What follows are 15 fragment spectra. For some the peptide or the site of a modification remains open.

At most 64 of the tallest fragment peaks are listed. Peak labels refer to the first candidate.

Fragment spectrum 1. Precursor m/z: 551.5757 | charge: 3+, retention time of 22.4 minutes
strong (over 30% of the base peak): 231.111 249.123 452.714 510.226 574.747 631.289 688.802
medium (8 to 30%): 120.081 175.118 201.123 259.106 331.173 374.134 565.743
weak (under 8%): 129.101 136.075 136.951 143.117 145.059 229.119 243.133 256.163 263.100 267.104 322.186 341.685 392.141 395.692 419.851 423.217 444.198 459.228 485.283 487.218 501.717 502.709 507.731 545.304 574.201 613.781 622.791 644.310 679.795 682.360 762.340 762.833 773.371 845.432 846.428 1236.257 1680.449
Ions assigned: imm. F at 120.081; y(1) at 175.118; internal DL-CO at 201.123; internal DL at 229.119; internal LE at 243.133; a(2) at 249.123; b(2)-H2O at 259.106; internal FD at 263.100; y(5)++ at 331.173; b(3)-H2O at 374.134; b(3) at 392.141; y(6)++ at 395.692; y(7)-NH3++ at 444.198; y(7)++ at 452.714; b(4)-H2O at 487.218; y(8)-NH3++ at 501.717; y(8)++ at 510.226; y(9)-H2O++ at 565.743; y(9)++ at 574.747; y(10)++ at 631.289; y(5)-NH3 at 644.310; y(11)-H2O++ at 679.795; y(11)++ at 688.802; y(12)++ at 762.340
Best hit: EFDLEN(deam)NESENRR, probability 0.95
Mods: deamidation on N6
Error: -1.3 ppm
Bond coverage: 9 of 12
Order taken from the database: S9-R12

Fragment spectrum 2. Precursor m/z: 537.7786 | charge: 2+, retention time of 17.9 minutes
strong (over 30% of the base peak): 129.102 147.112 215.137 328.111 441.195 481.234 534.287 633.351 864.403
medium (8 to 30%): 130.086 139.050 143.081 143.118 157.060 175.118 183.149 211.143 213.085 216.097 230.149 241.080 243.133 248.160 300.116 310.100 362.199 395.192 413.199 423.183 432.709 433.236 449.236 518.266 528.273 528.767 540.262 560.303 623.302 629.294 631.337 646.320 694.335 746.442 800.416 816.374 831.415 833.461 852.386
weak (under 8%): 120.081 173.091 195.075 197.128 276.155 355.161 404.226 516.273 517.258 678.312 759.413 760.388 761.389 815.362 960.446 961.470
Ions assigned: y(1)-H2O at 129.102; y(1)-NH3 at 130.086; y(1) at 147.112; a(2) at 215.137; b(2) at 243.133; precursor-H2O++ at 528.273; precursor-NH3++ at 528.767; y(6) at 560.303; y(7) at 631.337; y(8) at 760.388; y(8) isotope at 761.389; y(9) at 831.415
Best hit: LEAEAAAEAAK at M+1, probability 0.95
Mods: none
Bond coverage: 5 of 10
Protein: Serine/threonine-protein kinase PRP4 homolog (prpf-4, Q19727)
Order taken from the database: L1-E2, A6-A10

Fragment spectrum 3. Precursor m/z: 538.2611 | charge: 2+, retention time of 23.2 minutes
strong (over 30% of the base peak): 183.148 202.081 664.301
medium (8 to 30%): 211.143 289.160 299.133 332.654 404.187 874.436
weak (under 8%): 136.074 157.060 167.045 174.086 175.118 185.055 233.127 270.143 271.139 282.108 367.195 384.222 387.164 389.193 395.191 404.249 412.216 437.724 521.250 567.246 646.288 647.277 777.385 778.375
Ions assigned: imm. Y at 136.074; a(2) at 174.086; y(1) at 175.118; internal PI-CO at 183.148; b(2)-NH3 at 185.055; b(2) at 202.081; internal PI at 211.143; a(3) at 271.139; b(3)-NH3 at 282.108; y(3) at 289.160; b(3) at 299.133; y(6)++ at 332.654; a(4) at 384.222; y(4)-NH3 at 387.164; y(7)++ at 389.193; b(4)-NH3 at 395.191; y(4) at 404.187; b(4) at 412.216; y(8)++ at 437.724; y(5) at 567.246; y(6)-NH3 at 647.277; y(6) at 664.301; y(7) at 777.385; y(8) at 874.436
Best hit: SNPIPYN(deam)GGR, probability 0.99
Mods: deamidation on N7
Error: -1.6 ppm
Bond coverage: 7 of 9
Protein: Protein disulfide-isomerase (pdi-3, G5ED07)
Order taken from the database: S1-N2

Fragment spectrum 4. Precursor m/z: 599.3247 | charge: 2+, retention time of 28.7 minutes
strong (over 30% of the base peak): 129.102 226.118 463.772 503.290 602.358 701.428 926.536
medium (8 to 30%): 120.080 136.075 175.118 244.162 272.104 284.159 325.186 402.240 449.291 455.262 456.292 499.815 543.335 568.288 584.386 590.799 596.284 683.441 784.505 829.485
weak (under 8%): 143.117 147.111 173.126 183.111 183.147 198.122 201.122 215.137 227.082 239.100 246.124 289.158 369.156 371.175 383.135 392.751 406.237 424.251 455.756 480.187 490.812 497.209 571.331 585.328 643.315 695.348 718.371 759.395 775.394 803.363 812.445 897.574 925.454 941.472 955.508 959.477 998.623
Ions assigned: internal VT-CO at 173.126; y(1) at 175.118; internal VT-H2O at 183.111; internal PQ-CO at 198.122; internal VT at 201.122; internal TL at 215.137; internal PQ at 226.118; b(2) at 272.104; y(2) at 289.158; internal PQV at 325.186; b(3) at 369.156; y(3) at 402.240; y(7)-H2O++ at 406.237; internal PQVV at 424.251; y(8)-NH3++ at 455.262; y(8)++ at 463.772; b(4)-NH3 at 480.187; b(4) at 497.209; y(4) at 503.290; a(5) at 568.288; y(5)-NH3 at 585.328; precursor-NH3++ at 590.799; b(5) at 596.284; y(5) at 602.358; b(6) at 695.348; y(6) at 701.428; y(7)-NH3 at 812.445; y(7) at 829.485; y(8) at 926.536
Best hit: C(pyrocam)KPQVVTLNR, probability 0.75 or another sequence or form, probability 0.25

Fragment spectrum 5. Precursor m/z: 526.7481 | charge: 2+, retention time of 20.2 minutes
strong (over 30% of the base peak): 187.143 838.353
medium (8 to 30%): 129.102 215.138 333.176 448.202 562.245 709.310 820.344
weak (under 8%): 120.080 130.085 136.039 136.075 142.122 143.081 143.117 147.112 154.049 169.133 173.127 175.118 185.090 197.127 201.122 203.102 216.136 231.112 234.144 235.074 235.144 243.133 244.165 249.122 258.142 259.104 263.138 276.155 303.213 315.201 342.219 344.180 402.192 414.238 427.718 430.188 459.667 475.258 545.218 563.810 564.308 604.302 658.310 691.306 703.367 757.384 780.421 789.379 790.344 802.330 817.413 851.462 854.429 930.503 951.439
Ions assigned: imm. F at 120.080; y(1)-H2O at 129.102; y(1)-NH3 at 130.085; y(1) at 147.112; a(2) at 187.143; b(2)-H2O at 197.127; b(2) at 215.138; internal IE at 243.133; y(2)-H2O at 258.142; y(2) at 276.155; y(3) at 333.176; b(3) at 344.180; y(4)-H2O at 430.188; y(4) at 448.202; y(5)-NH3 at 545.218; y(5) at 562.245; y(6)-H2O at 691.306; y(6) at 709.310; y(7)-H2O at 820.344; y(7) at 838.353; y(8) at 951.439
Best hit: TIEFNN(deam)GEK, probability 0.98
Mods: deamidation on N6
Error: -0.5 ppm
Bond coverage: 8 of 8
Protein: Ubiquitin carboxyl-terminal hydrolase 7 (math-33, Q7JKC3)
Order taken from the database: none

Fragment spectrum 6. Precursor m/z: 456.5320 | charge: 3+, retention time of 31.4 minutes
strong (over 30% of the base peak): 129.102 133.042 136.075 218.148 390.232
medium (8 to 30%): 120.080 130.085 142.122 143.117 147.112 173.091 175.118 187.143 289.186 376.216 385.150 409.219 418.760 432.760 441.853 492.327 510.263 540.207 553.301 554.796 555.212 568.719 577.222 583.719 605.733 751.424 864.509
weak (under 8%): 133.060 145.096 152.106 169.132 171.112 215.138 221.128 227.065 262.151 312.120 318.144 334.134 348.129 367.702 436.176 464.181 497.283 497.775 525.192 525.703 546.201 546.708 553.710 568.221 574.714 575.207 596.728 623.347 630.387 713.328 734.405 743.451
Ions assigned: imm. F at 120.080; imm. Y at 136.075; y(1) at 175.118; a(2) at 187.143; b(2) at 215.138; y(2) at 262.151; y(9)+++ at 385.150; y(3) at 409.219; y(7)++ at 464.181; y(4) at 510.263; y(9)-H2O++ at 568.221; y(9)-NH3++ at 568.719; y(9)++ at 577.222
Best hit: LTPESEYTFSR + a calcium ion in place of two protons (+37.947 Da) (site open), probability 0.75 or another sequence or form, probability 0.25

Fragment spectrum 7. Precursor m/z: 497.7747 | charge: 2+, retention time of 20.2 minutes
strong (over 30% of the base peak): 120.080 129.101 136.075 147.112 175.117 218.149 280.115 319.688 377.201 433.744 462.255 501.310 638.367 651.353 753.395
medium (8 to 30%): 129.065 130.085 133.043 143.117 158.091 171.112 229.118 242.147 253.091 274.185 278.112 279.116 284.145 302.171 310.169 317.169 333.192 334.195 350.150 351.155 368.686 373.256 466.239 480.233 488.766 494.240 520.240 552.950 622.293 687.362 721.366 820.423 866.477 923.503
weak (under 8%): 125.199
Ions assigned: b(2) at 129.065; internal GI-CO at 143.117; y(1)-NH3 at 158.091; internal GI at 171.112; y(1) at 175.117; internal ID at 229.118; b(3) at 242.147; internal DH at 253.091; y(2) at 274.185; y(5)++ at 319.688; y(6)-NH3++ at 368.686; y(3) at 373.256; y(6)++ at 377.201; y(7)++ at 433.744; y(8)++ at 462.255; a(5) at 466.239; precursor-H2O++ at 488.766; b(5) at 494.240; y(4) at 501.310; b(6) at 622.293; y(5) at 638.367; b(7) at 721.366; y(6) at 753.395; b(8) at 820.423; y(7) at 866.477; y(8) at 923.503
Best hit: AGIDHQVVR, probability 0.99
Mods: none
Error: -0.7 ppm
Bond coverage: 8 of 8
Protein: DNA mismatch repair protein (msh-6, Q9N3T8)
Order taken from the database: none

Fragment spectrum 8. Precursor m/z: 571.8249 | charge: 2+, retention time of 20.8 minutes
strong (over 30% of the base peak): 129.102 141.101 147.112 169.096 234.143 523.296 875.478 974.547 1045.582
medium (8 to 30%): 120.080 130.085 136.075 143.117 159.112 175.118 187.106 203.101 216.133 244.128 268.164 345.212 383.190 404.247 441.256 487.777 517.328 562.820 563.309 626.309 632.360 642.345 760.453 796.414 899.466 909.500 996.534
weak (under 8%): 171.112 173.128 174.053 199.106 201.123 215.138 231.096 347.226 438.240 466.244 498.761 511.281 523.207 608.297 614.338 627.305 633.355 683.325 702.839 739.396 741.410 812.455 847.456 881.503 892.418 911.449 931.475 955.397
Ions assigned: y(1)-H2O at 129.102; y(1)-NH3 at 130.085; a(2) at 141.101; internal AV-CO at 143.117; y(1) at 147.112; b(2) at 169.096; internal AV at 171.112; internal IS-CO at 173.128; internal IS at 201.123; y(2)-H2O at 216.133; y(2) at 234.143; internal DK at 244.128; b(3) at 268.164; y(3) at 347.226; b(4) at 383.190; y(4) at 404.247; y(8)++ at 438.240; y(9)++ at 487.777; b(5) at 511.281; y(5) at 517.328; y(10)++ at 523.296; precursor-H2O++ at 562.820; precursor-NH3++ at 563.309; b(6)-H2O at 608.297; b(6) at 626.309; y(6) at 632.360; b(7) at 739.396; y(7) at 760.453; b(8) at 796.414; y(8) at 875.478; a(9) at 881.503; b(9) at 909.500; y(9) at 974.547; b(10) at 996.534; y(10) at 1045.582
Best hit: PAVDKDLGISK, probability 0.99
Mods: none
Error: +0.8 ppm
Bond coverage: 10 of 10
Protein: DNA polymerase delta catalytic subunit (F10C2.4, P90829)
Order taken from the database: none

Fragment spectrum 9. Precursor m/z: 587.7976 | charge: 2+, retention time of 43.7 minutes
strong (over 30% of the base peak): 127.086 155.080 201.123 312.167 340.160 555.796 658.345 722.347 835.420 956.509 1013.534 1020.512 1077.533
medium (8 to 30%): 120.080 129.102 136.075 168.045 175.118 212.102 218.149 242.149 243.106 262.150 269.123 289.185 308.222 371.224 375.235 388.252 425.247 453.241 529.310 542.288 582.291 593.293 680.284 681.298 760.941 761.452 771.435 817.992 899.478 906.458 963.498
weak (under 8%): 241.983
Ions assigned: a(2) at 127.086; b(2) at 155.080; y(1) at 175.118; internal LS at 201.123; b(3) at 212.102; internal GAL at 242.149; internal GGGA at 243.106; y(2) at 262.150; b(4) at 269.123; a(5) at 312.167; b(5) at 340.160; y(3) at 375.235; a(6) at 425.247; b(6) at 453.241; y(5)-CH4SO at 529.310; precursor-CH4SO++ at 555.796; b(7) at 582.291; y(6)-CH4SO at 658.345; y(6) at 722.347; y(7)-CH4SO at 771.435; y(7) at 835.420; y(8) at 906.458; y(10)-CH4SO at 956.509; y(9) at 963.498; y(11)-CH4SO at 1013.534; y(10) at 1020.512; y(11) at 1077.533
Best hit: PGGGALEM(ox)ALSR, probability 0.99
Mods: oxidation on M8
Error: -0.5 ppm
Bond coverage: 10 of 11
Protein: T-complex protein 1 subunit gamma (cct-3, Q9N4J8)
Order taken from the database: M8-A9

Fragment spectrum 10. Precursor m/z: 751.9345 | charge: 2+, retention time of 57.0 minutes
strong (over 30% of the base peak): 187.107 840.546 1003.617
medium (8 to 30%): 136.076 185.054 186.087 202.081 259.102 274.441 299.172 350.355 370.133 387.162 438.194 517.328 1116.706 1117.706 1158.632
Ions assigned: imm. Y at 136.076; b(2)-NH3 at 185.054; internal GQ at 186.087; internal SV at 187.107; b(2) at 202.081; b(3) at 259.102; internal GQL at 299.172; b(4)-NH3 at 370.133; b(4) at 387.162; y(5) at 517.328; y(8) at 840.546; y(9) at 1003.617; y(10) at 1116.706; y(10) isotope at 1117.706
Best hit: SNGQLYPLISVIAK, probability 0.90
Mods: none
Error: +2.7 ppm
Bond coverage: 6 of 13
Protein: Probable endochitinase (cht-1, Q11174)
Order taken from the database: S1-N2, P7-I9, S10-K14

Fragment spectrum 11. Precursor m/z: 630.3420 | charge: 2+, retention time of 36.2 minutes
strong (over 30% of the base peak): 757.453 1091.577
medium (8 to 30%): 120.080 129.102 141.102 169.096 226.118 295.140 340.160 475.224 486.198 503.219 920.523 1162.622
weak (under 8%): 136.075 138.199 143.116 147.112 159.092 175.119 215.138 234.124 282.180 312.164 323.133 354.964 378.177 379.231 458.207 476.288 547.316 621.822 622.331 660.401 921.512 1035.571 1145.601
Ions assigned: imm. Y at 136.075; a(2) at 141.102; b(2) at 169.096; y(1) at 175.119; internal LT at 215.138; b(3) at 226.118; internal PLA at 282.180; a(4) at 312.164; b(4)-NH3 at 323.133; b(4) at 340.160; y(7)++ at 379.231; y(4) at 476.288; b(5)-NH3 at 486.198; b(5) at 503.219; y(5) at 547.316; precursor-NH3++ at 621.822; y(6) at 660.401; y(7) at 757.453; y(8) at 920.523; y(10) at 1091.577; y(11)-NH3 at 1145.601; y(11) at 1162.622
Best hit: PAGNYPLALTSR, probability 0.99
Mods: none
Error: +2.0 ppm
Bond coverage: 9 of 11
Protein: A-to-I RNA editing regulator adr-1 (adr-1, Q9U3D6)
Order taken from the database: L9-S11

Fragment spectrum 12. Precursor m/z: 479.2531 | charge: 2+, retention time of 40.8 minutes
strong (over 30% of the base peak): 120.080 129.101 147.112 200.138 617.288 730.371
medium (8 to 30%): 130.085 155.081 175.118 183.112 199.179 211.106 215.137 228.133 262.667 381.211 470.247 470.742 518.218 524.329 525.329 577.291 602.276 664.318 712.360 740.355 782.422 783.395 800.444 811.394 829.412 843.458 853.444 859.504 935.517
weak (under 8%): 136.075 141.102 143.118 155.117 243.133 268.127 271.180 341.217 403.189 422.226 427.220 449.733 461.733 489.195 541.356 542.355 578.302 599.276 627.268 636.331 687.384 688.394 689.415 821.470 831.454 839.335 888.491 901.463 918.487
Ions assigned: imm. F at 120.080; y(1)-H2O at 129.101; y(1)-NH3 at 130.085; y(1) at 147.112; a(2) at 200.138; b(2)-NH3 at 211.106; b(2) at 228.133; b(3) at 341.217; y(3) at 381.211; y(7)++ at 422.226; precursor-H2O++ at 470.247; precursor-NH3++ at 470.742; y(4) at 518.218; b(5) at 577.291; y(5)-H2O at 599.276; y(5) at 617.288; a(6) at 636.331; b(6) at 664.318; y(6)-H2O at 712.360; y(6) at 730.371; a(7) at 783.395; b(7) at 811.394; y(7) at 843.458
Best hit: NLLVDSFK and a sodium ion in place of a proton (+21.982 Da), position not fixed by the fragments, probability 0.90

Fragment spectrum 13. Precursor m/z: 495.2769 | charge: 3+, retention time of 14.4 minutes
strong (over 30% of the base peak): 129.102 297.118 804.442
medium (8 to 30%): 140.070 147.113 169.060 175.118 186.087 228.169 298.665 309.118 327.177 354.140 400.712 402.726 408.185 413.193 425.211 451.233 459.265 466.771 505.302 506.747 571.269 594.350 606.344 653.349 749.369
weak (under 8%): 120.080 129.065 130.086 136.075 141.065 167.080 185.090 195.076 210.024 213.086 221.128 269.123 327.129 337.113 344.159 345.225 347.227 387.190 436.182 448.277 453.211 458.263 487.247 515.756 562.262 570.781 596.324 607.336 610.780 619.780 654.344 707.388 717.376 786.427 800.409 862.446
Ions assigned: y(1)-H2O at 129.102; y(1)-NH3 at 130.086; a(2) at 141.065; y(1) at 147.113; b(2) at 169.060; y(2)-H2O at 228.169; a(3) at 269.123; b(3) at 297.118; b(4)-NH3 at 337.113; y(3) at 347.227; b(4) at 354.140; y(8)++ at 402.726; a(5) at 425.211; b(5)-NH3 at 436.182; y(4) at 448.277; b(5) at 453.211; y(9)-NH3++ at 458.263; y(9)++ at 466.771; y(5) at 505.302; y(12)++ at 594.350; y(6) at 606.344; y(7) at 707.388; y(8)-H2O at 786.427; y(8) at 804.442
Best hit: (pyro)-EGQGVVKPTTGTTVK, probability 0.75 or another sequence or form, probability 0.25

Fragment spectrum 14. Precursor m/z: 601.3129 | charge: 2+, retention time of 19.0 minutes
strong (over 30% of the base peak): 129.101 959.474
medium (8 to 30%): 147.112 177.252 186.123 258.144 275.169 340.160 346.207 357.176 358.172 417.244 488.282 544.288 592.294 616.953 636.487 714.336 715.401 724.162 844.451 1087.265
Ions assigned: y(1)-H2O at 129.101; y(1) at 147.112; internal GK at 186.123; y(2)-NH3 at 258.144; y(2) at 275.169; b(4)-H2O at 340.160; y(3) at 346.207; internal ENI at 357.176; b(4) at 358.172; y(4) at 417.244; y(5) at 488.282; y(10)++ at 544.288; b(7) at 714.336; y(7) at 715.401; y(8) at 844.451; y(9) at 959.474
Best hit: GGKDENIAAAQK, probability 0.99
Mods: none
Error: +1.1 ppm
Bond coverage: 9 of 11
Protein: Fructose-bisphosphate aldolase 2 (aldo-2, P46563)
Order taken from the database: N6-I7

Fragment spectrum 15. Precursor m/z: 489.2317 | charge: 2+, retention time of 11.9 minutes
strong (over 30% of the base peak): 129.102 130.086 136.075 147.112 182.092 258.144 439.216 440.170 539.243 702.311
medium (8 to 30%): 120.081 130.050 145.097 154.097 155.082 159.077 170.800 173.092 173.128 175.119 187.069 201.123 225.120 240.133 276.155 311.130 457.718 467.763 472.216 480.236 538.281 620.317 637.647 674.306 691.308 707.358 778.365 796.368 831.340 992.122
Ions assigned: y(1)-H2O at 129.102; y(1)-NH3 at 130.086; imm. Y at 136.075; y(1) at 147.112; b(2)-H2O at 182.092; y(2)-H2O at 258.144; y(2) at 276.155; b(3) at 311.130; y(3) at 439.216; b(4) at 440.170; precursor-H2O++ at 480.236; y(4) at 538.281; b(5) at 539.243; a(6) at 674.306; b(6) at 702.311; y(6) at 778.365; b(7) at 831.340
Best hit: QAE(-h2o)EVYEK, probability 0.35 or QAEE(-h2o)VYEK, probability 0.25 or another sequence or form, probability 0.40

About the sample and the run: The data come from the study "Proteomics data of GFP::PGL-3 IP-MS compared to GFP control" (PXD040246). Sample from Caenorhabditis elegans. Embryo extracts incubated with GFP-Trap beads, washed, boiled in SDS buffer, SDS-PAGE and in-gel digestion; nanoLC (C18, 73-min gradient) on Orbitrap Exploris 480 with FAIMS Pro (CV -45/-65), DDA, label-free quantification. Sample details: material: embryos; treatment: heat stress (26 °C); extract: GFP-Trap immunoprecipitation. The digestion used trypsin. Note that the data were acquired on Orbitrap Exploris 480 with HCD fragmentation.